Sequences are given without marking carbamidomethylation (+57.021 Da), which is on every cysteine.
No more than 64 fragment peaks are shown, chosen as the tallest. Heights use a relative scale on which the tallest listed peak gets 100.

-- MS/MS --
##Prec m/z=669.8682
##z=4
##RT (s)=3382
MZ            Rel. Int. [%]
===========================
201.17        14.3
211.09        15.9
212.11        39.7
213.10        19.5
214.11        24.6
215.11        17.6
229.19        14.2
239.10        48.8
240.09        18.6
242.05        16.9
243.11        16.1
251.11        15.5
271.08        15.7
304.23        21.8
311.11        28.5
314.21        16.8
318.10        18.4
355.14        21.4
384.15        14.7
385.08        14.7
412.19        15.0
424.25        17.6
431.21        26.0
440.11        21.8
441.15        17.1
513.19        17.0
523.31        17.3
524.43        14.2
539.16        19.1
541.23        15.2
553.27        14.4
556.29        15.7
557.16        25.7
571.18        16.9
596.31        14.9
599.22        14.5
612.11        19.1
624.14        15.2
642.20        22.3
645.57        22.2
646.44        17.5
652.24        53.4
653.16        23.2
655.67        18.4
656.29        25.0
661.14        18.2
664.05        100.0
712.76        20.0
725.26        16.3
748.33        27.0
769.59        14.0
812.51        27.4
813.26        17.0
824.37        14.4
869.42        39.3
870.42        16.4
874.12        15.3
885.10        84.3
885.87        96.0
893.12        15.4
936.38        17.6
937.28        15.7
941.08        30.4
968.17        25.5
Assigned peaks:
  318.10 y3 +GNK
  431.21 y4 +I
  869.42 y8
  812.51 y15^2
  214.11 b2 +NV
  271.08 b3 +G
  384.15 b4 +L
  513.19 b5 +E
  596.31 b6-H2O
  725.26 b7-H2O
  936.38 b9-H2O
  870.42 y8 M+1
Candidate sequences:
1. NVGLETEPNVEAIAELKPDLIIGNK (prob. 99%)
Modifications: none
Chemical formula: C118H198N30O40
Error: +2.1 ppm
Share of listed intensity explained: 16%
Backbone bonds with an ion: 8 of 24
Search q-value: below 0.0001
Protein match: Probable siderophore-binding lipoprotein YfiY (yfiY, O31567)
Residues the ladder does not order: N1-V2, T6-V10, E11-K17, P18-I21, G23-K25

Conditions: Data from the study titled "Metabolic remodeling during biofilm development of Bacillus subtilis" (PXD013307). The analysed material came from Bacillus subtilis subsp. subtilis NCIB 3610 = ATCC 6051 = DSM 10. Sample details: strain: NCIB 3610; material: pellicle biofilm cells; time: 28 h. Proteins were digested with trypsin. Which fragmentation method? HCD. Fragment masses are of low resolution, good to about 0.5 m/z.